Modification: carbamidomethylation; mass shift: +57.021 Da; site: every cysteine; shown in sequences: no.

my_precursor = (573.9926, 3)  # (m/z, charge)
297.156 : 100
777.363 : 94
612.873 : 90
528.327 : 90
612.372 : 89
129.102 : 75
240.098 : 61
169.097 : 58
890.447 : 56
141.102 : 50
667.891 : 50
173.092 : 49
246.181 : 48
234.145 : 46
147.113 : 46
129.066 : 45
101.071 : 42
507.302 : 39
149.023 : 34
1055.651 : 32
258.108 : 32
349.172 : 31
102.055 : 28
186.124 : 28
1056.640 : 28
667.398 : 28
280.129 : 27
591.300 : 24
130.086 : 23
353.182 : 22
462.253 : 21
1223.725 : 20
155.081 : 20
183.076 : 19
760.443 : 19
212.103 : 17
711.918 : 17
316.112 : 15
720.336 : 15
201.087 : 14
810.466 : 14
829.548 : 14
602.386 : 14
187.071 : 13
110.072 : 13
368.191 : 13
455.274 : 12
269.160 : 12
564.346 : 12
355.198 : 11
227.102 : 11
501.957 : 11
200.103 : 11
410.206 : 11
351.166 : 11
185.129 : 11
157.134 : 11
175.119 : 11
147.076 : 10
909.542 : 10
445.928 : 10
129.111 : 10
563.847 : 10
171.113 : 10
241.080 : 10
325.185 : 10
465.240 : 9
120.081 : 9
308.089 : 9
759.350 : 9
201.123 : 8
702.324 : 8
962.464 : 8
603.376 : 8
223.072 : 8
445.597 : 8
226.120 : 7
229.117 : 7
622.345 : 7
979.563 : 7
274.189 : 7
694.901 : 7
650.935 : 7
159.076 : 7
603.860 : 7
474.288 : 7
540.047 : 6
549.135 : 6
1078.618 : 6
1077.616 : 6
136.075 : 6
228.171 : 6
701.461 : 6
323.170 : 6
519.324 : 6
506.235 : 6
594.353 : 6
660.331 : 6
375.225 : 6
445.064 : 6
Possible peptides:
#1 EAPAQPAPEKVKVEVK: 99%
Chemical formula: C77H130N20O24
Monoisotopic mass: 1718.9567 Da
Precursor error: -0.4 ppm
Share of listed intensity explained: 49%
Bond coverage: 12 of 15
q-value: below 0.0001
Order not fixed by the main ion series: E1-A2, A4-Q5, P8-E9
Fragment annotation: Imm-Q = 101.07; a1 = 102.06; y1-H2O = 129.10; y1-NH3 = 130.09; y1 = 147.11; a2 = 173.09; b2-H2O = 183.08; b2 = 201.09; y2-H2O = 228.17; y2 = 246.18; b3-H2O = 280.13; int PAQ = 297.16; b4-H2O = 351.17; int PEK = 355.20; int APAQ = 368.19; y3 = 375.23; y4 = 474.29; y14(3+) = 507.30; y9-H2O(2+) = 519.32; y9(2+) = 528.33; y10(2+) = 563.85; y10(2+) isotope = 564.35; y5 = 602.39; y11-H2O(2+) = 603.38; y11-NH3(2+) = 603.86; y11(2+) = 612.37; y11(2+) isotope = 612.87; y12-H2O(2+) = 667.40; y12-NH3(2+) = 667.89; y6 = 701.46; y13(2+) = 711.92; y14(2+) = 760.44; y7 = 829.55; y9 = 1055.65; y11 = 1223.73

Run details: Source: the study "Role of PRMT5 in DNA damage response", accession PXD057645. Sample origin: Homo sapiens. Protein reduced with 5 mM TCEP, alkylated with 50 mM iodoacetamide, trypsin digested (1:50, 16 h, 37 °C), C18 desalted, resuspended in 2% acetonitrile/0.1% formic acid; LC-MS/MS on Orbitrap Exploris 240. Sample conditions: treatment: untreated. Cleaved with trypsin. Instrument: Orbitrap Exploris 240 (fragmentation by HCD).